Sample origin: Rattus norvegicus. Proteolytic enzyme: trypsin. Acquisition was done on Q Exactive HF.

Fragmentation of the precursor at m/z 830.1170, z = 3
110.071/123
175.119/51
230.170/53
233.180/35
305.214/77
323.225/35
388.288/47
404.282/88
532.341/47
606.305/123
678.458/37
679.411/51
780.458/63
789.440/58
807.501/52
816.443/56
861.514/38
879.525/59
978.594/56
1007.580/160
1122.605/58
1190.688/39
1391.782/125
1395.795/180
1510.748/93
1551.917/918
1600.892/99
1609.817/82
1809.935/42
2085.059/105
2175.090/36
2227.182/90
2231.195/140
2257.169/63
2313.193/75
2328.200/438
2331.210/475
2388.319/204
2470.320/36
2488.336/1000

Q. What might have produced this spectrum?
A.
- [+304.2071]-VGAFTVVC[+57.0215]K[+100.0160]DAEEAK[+304.2071]R: 90%

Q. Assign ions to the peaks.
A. y(1) (175.119), y(3) (678.458), y(4) (807.501), y(6) (1007.580), y(7) (1122.605), y(9) (1510.748), y(10) (1609.817), y(12) (1809.935), y(15) (2085.059), b(1) (404.282), b(3) (532.341), b(4) (679.411), b(5) (780.458), b(6) (879.525), b(7) (978.594), b(6)-H2O (861.514), parent (2488.336), whole tag (305.214)